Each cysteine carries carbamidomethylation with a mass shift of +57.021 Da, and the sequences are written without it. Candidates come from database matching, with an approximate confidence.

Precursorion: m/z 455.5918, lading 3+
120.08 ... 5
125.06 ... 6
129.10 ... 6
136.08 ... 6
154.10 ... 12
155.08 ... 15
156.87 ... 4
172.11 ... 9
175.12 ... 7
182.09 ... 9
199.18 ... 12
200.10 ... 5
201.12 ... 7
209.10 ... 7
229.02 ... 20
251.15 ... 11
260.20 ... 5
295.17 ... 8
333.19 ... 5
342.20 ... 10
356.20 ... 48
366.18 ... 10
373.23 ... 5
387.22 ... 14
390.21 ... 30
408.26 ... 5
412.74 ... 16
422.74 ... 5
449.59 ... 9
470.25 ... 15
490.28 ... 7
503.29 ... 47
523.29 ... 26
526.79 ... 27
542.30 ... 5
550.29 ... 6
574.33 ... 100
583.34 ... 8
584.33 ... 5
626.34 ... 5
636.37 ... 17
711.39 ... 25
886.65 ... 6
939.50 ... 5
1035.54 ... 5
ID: QALLDLHALGSAR
Certainty: secure
Formula: C59H101N19O18; Calculated monoisotopic mass: 1363.7572 Da; Mass error: -2.7 ppm; Matched intensity: 77%; Bonds covered: 10 of 12; Precursor neutral mass: 1363.754 Da; Residues the ladder does not order: Q1-A2, S11-A12
Peak identities: a2 (172.11) | y1 (175.12) | b2-H2O (182.09) | b2 (200.10) | int HA (209.10) | int LH (251.15) | b3-H2O (295.17) | y3 (333.19) | int LLD (342.20) | y7^2 (356.20) | int DLH (366.18) | b7-H2O^2 (387.22) | y4 (390.21) | b4-H2O (408.26) | y8^2 (412.74) | b8-H2O^2 (422.74) | parent-H2O^3 (449.59) | y9^2 (470.25) | y5 (503.29) | b5-H2O (523.29) | y10^2 (526.79) | y6 (574.33) | y11^2 (583.34) | b6-H2O (636.37) | y7 (711.39) | y9 (939.50)

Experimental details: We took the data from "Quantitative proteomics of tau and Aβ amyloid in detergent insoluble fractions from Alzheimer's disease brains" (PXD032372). Organism: Homo sapiens. Sample conditions: material: frontal cortex; clinical group: Alzheimer's disease. Protease used: trypsin. Recorded with HCD fragmentation (instrument: Orbitrap Eclipse).